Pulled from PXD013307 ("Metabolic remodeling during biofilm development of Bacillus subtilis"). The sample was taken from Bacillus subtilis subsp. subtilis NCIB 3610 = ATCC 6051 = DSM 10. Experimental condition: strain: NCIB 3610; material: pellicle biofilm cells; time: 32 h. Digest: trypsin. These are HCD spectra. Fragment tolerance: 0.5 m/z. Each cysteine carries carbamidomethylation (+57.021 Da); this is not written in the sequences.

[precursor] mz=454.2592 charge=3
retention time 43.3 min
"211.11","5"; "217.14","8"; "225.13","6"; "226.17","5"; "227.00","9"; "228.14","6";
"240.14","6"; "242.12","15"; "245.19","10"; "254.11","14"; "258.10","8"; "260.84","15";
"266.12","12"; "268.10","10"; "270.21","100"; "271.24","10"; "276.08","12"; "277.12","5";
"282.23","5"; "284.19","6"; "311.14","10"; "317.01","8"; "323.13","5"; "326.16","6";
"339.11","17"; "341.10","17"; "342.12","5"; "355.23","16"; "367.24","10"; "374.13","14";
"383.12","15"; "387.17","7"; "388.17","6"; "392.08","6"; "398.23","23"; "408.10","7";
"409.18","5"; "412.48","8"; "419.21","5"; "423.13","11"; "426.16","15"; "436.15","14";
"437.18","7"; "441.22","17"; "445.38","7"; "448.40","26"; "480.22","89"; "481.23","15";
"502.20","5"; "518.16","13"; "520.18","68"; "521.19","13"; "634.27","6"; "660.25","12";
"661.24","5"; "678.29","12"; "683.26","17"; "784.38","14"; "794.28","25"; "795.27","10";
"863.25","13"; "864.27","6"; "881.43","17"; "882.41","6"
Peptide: RIPLPTYPFEK - 99%
Modified residues: none | Theoretical neutral mass: 1359.7551 Da | Precursor mass error: +0.5 ppm | Backbone bonds with an ion: 8 of 10 | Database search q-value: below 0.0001 | Neutral mass: 1359.756 Da
Interpreted peaks: 242.12 a2, 258.10 y2-H2O, 260.84 y4++, 270.21 b2, 276.08 y2, 367.24 b3, 423.13 y3, 441.22 y7++, 448.40 precursor-H2O+++, 480.22 b4, 481.23 b4 iso1, 502.20 y4-H2O, 520.18 y4, 521.19 y4 iso1, 683.26 y5, 784.38 y6, 881.43 y7, 882.41 y7 iso1